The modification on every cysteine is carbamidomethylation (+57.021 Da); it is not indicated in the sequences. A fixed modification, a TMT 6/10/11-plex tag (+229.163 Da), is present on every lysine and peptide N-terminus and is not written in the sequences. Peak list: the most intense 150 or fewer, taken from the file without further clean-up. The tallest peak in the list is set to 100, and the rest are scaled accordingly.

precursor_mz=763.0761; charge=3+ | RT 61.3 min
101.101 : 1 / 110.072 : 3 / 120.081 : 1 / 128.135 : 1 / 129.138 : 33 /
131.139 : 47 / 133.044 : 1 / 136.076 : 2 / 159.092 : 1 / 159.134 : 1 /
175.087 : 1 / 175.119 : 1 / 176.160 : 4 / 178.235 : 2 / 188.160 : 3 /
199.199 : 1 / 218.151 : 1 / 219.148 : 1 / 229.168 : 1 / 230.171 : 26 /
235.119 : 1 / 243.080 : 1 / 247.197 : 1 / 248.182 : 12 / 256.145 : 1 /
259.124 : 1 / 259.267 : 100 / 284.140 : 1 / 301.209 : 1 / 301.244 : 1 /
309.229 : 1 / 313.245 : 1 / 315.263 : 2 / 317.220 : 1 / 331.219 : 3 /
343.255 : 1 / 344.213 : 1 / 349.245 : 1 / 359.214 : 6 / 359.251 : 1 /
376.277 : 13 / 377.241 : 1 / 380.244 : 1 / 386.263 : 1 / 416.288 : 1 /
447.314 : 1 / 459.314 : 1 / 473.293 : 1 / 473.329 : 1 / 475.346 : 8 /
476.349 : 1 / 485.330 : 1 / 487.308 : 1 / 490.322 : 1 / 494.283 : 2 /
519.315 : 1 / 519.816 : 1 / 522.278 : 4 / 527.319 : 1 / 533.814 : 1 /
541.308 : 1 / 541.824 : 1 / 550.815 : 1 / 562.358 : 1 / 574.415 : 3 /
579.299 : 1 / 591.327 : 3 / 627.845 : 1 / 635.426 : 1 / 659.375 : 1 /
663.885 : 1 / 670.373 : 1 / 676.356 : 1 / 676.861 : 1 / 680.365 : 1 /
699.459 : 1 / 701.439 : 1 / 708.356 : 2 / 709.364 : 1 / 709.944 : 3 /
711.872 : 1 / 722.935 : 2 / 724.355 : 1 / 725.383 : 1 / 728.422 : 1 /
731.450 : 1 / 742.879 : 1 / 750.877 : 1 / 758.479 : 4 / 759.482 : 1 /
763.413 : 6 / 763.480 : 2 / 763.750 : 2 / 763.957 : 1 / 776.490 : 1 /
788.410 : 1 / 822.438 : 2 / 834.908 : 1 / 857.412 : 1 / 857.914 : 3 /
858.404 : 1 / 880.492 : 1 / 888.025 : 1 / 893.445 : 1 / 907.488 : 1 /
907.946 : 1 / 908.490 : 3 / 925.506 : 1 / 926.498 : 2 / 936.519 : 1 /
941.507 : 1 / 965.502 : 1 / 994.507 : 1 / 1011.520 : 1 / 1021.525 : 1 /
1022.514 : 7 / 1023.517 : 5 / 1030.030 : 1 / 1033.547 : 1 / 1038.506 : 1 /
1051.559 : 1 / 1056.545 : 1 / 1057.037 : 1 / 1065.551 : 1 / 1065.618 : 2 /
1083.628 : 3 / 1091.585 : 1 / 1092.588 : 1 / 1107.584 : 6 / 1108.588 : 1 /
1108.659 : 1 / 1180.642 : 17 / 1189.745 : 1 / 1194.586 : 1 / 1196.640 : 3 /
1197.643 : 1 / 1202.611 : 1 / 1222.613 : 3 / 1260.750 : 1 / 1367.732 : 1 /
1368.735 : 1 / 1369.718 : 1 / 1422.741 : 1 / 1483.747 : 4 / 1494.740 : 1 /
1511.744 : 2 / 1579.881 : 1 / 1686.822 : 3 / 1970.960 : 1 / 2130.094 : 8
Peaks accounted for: 128.14 reporter ion, 129.14 reporter ion, 131.14 reporter ion, 133.04 immonium C(cam), 136.08 immonium Y, 159.09 immonium W, 230.17 intact tag, 331.22 a1, 359.21 b1, 359.25 y1-NH3, 376.28 y1, 475.35 y2, 476.35 y2 13C, 494.28 a2, 522.28 b2, 574.42 y3, 659.38 int(WKD), 676.36 b7^2+, 680.37 a3, 708.36 b3, 709.36 b3 13C, 758.48 y4-H2O, 759.48 y4-H2O 13C, 776.49 y4, 822.44 int(YWKD), 857.41 b9^2+, 936.52 y5, 1033.55 y6-NH3, 1065.62 b4, 1107.58 y7, 1108.59 y7 13C, 1180.64 b5, 1222.61 y8, 1483.75 a8, 1511.74 b8, 1579.88 y9
Peptide: EYWKDGNCW[Oxidation]VVK - 0.90
Calculated monoisotopic mass: 2286.2076 Da
Matched intensity: 46%
Bond coverage: 10 of 11
Organism: Bacillus subtilis
Residues whose order the peaks leave open: G6-N7

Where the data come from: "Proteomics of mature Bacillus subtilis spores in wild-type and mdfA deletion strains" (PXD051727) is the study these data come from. Sample organism: Bacillus subtilis PY79. Sample conditions: strain: PY79; material: mature spores; extract: high pH reversed-phase peptide fraction; fraction: 6. The peptides come from proteins digested with trypsin. Instrument = Orbitrap Fusion.